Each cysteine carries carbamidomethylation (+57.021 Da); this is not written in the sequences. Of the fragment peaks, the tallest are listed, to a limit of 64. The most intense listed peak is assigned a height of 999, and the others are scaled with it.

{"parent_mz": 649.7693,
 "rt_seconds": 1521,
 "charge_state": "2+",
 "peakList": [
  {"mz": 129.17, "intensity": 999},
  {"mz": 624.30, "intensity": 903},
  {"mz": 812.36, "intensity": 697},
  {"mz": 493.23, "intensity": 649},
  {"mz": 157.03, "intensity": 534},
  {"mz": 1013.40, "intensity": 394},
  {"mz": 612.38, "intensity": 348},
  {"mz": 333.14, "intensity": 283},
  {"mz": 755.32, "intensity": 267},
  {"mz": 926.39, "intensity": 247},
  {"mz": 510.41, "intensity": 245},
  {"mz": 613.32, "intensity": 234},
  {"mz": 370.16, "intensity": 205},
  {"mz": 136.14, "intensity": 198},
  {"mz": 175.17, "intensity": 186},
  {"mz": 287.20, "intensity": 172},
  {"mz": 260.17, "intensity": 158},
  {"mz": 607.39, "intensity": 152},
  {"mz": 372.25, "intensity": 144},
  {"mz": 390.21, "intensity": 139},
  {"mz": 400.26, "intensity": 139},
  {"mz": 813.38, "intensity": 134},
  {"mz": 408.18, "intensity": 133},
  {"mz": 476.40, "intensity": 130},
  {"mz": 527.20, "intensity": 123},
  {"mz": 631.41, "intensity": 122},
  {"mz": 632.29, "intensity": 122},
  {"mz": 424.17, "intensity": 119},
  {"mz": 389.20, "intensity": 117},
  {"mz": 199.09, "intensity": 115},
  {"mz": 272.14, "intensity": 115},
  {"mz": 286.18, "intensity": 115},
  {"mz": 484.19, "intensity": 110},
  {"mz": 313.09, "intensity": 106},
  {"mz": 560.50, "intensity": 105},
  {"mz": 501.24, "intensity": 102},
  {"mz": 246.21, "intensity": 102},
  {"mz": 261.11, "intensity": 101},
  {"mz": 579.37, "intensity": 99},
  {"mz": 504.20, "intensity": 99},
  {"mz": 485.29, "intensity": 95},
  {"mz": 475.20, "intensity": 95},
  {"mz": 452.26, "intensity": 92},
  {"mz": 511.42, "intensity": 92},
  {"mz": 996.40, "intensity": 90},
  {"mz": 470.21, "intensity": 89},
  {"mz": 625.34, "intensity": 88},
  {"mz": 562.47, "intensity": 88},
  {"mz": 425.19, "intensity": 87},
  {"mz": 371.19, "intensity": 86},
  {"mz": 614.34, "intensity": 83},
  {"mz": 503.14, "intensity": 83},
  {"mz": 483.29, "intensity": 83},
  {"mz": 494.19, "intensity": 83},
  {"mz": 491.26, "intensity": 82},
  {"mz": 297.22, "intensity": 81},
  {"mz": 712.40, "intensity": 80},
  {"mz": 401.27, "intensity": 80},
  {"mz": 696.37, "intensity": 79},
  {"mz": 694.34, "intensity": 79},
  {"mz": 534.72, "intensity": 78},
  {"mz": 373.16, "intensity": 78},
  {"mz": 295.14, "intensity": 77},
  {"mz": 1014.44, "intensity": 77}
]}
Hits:
1. GVESNGMMCSAR (99%)
Elemental formula: C48H83N17O19S3
Monoisotopic mass: 1297.5213 Da
Bonds covered: 10 of 11
From protein: Phenylalanine--tRNA ligase beta subunit (pheT, A0ABU5LQX9)
Location: 112-123
Residues whose order the peaks leave open: G1-V2
Labelled peaks: 129.17 [a2]; 157.03 [b2]; 175.17 [y1]; 246.21 [y2]; 286.18 [b3]; 333.14 [y3]; 373.16 [b4]; 470.21 [b5-NH3]; 475.20 [y4-H2O]; 493.23 [y4]; 494.19 [y4 13C]; 527.20 [b6-NH3]; 612.38 [y11-H2O++]; 624.30 [y5]; 625.34 [y5 13C]; 755.32 [y6]; 812.36 [y7]; 813.38 [y7 13C]; 926.39 [y8]; 996.40 [y9-NH3]; 1013.40 [y9]; 1014.44 [y9 13C]

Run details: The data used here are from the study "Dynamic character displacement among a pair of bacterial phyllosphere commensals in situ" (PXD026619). Organisms in this study: Rhizobium sp. Leaf68 and Sphingomonas sp. Leaf257. Digestion of the proteins employed trypsin. Setup: Orbitrap Fusion, HCD. Low-resolution MS/MS; allow 0.5 m/z on fragment masses.